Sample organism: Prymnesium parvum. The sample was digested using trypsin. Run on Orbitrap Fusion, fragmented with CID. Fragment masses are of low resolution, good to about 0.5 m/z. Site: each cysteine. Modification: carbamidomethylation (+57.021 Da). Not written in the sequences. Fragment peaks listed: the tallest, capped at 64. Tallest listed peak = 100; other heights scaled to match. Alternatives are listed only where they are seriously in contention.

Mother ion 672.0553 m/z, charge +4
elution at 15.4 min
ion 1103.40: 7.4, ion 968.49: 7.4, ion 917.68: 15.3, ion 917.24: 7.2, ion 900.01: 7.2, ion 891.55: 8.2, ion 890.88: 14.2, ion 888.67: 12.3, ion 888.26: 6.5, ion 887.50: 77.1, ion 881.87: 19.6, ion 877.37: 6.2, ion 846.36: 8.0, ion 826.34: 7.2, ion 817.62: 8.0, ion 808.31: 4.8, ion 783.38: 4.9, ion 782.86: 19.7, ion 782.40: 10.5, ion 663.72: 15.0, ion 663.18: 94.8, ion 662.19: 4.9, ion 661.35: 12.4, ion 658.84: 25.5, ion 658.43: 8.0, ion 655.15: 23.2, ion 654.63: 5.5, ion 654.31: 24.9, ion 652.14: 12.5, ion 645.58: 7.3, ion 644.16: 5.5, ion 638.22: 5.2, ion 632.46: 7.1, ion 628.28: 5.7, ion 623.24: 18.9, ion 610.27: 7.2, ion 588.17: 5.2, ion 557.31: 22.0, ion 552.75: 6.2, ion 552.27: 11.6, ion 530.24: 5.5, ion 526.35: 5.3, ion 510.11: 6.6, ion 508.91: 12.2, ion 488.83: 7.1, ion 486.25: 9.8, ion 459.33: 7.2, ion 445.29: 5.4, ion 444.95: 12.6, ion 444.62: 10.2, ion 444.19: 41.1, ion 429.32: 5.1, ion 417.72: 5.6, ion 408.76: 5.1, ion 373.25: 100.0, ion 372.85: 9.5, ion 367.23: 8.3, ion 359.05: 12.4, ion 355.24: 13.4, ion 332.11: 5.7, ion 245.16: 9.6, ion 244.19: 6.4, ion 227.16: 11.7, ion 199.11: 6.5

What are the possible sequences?
EASKPHTTAAQDDTESEPESDSKPK 0.99

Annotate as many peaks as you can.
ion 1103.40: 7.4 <y10>, ion 968.49: 7.4 <unassigned>, ion 917.68: 15.3 <y17 2+>, ion 917.24: 7.2 <unassigned>, ion 900.01: 7.2 <b17 2+>, ion 891.55: 8.2 <unassigned>, ion 890.88: 14.2 <b17-H2O 2+>, ion 888.67: 12.3 <unassigned>, ion 888.26: 6.5 <unassigned>, ion 887.50: 77.1 <y8>, ion 881.87: 19.6 <y16 2+>, ion 877.37: 6.2 <unassigned>, ion 846.36: 8.0 <y15 2+>, ion 826.34: 7.2 <unassigned>, ion 817.62: 8.0 <unassigned>, ion 808.31: 4.8 <unassigned>, ion 783.38: 4.9 <unassigned>, ion 782.86: 19.7 <unassigned>, ion 782.40: 10.5 <y14 2+>, ion 663.72: 15.0 <unassigned>, ion 663.18: 94.8 <unassigned>, ion 662.19: 4.9 <y6 13C>, ion 661.35: 12.4 <y6>, ion 658.84: 25.5 <unassigned>, ion 658.43: 8.0 <unassigned>, ion 655.15: 23.2 <unassigned>, ion 654.63: 5.5 <unassigned>, ion 654.31: 24.9 <unassigned>, ion 652.14: 12.5 <unassigned>, ion 645.58: 7.3 <unassigned>, ion 644.16: 5.5 <unassigned>, ion 638.22: 5.2 <unassigned>, ion 632.46: 7.1 <unassigned>, ion 628.28: 5.7 <unassigned>, ion 623.24: 18.9 <unassigned>, ion 610.27: 7.2 <unassigned>, ion 588.17: 5.2 <unassigned>, ion 557.31: 22.0 <y5-NH3 or b16 3+>, ion 552.75: 6.2 <unassigned>, ion 552.27: 11.6 <y10 2+>, ion 530.24: 5.5 <unassigned>, ion 526.35: 5.3 <unassigned>, ion 510.11: 6.6 <unassigned>, ion 508.91: 12.2 <y9 2+>, ion 488.83: 7.1 <unassigned>, ion 486.25: 9.8 <unassigned>, ion 459.33: 7.2 <y4>, ion 445.29: 5.4 <unassigned>, ion 444.95: 12.6 <unassigned>, ion 444.62: 10.2 <unassigned>, ion 444.19: 41.1 <y8 2+>, ion 429.32: 5.1 <unassigned>, ion 417.72: 5.6 <unassigned>, ion 408.76: 5.1 <unassigned>, ion 373.25: 100.0 <unassigned>, ion 372.85: 9.5 <unassigned>, ion 367.23: 8.3 <unassigned>, ion 359.05: 12.4 <unassigned>, ion 355.24: 13.4 <y3-NH3>, ion 332.11: 5.7 <unassigned>, ion 245.16: 9.6 <unassigned>, ion 244.19: 6.4 <y2>, ion 227.16: 11.7 <y2-NH3>, ion 199.11: 6.5 <unassigned>

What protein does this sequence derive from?
Eukaryotic peptide chain release factor GTP-binding subunit (AB1Y20_011655, A0AB34IKF1), residues 323 to 347.

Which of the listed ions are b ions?
b17.

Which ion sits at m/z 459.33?
m/z 459.33 is due to y4, that is, the last 4 residues (SKPK), charge 1+.